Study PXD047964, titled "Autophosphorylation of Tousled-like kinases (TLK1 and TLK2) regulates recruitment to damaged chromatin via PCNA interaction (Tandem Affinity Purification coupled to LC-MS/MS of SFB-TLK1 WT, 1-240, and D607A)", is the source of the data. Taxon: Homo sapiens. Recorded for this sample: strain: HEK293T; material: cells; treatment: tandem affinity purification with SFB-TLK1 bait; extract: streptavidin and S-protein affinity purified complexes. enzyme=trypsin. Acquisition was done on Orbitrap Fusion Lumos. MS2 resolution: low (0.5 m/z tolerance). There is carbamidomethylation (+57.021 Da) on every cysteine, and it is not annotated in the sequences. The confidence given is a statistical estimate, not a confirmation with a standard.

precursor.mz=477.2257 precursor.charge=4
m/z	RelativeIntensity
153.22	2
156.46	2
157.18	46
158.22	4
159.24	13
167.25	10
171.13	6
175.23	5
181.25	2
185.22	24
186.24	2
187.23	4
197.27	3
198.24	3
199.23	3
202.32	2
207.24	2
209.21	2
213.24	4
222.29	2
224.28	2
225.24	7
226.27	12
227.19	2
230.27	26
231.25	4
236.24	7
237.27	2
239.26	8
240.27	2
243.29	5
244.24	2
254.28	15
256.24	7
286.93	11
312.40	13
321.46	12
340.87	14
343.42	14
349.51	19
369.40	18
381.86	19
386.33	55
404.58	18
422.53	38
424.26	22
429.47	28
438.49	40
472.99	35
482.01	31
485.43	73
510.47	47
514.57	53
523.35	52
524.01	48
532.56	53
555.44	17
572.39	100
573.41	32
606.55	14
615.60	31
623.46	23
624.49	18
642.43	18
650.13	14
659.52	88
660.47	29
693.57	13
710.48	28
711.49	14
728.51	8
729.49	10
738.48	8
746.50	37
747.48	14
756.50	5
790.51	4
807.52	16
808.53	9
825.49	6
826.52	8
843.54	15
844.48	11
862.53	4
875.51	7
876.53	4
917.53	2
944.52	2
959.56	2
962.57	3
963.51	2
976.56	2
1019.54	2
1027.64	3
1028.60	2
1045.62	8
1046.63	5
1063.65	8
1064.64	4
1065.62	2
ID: SPQNSHSHSTPSSSVRPN
Reliability: secure, 99%
Modifications: none; Intensity explained: 61%; Cleavages seen: 11 of 17; Source protein: Serine/threonine-protein kinase tousled-like 1 (TLK1, Q9UKI8); Protein's organism: Homo sapiens; Precursor neutral mass: 1904.874 Da; Specificity: one end was not made by the enzyme
Assignments: 230.27 [y2 +PN]; 386.33 [y3 +R]; 485.43 [y4 +V]; 243.29 [y4^2]; 572.39 [y5 +S]; 286.93 [y5^2]; 659.52 [y6 +S]; 746.50 [y7 +S]; 843.54 [y8 +P]; 422.53 [y8^2]; 185.22 [b2 +SP]; 738.48 [b7]; 875.51 [b8 +H]; 438.49 [b8^2]; 962.57 [b9 +S]; 482.01 [b9^2]; 1063.65 [b10 +T]; 532.56 [b10^2]; 213.24 [y2-17]; 555.44 [y5-17]; 642.43 [y6-17]; 728.51 [y7-18]; 729.49 [y7-17]; 825.49 [y8-18]; 826.52 [y8-17]; 167.25 [b2-18]; 1045.62 [b10-18]; 523.35 [b10-18^2]; 615.60 [b12-18^2]; 157.18 [a2]; 623.46 [a6]; 710.48 [a7]; 573.41 [y5+i]; 660.47 [y6+i]; 747.48 [y7+i]; 876.53 [b8+i]; 963.51 [b9+i]; 1046.63 [b10-18+i]; 1064.64 [b10+i]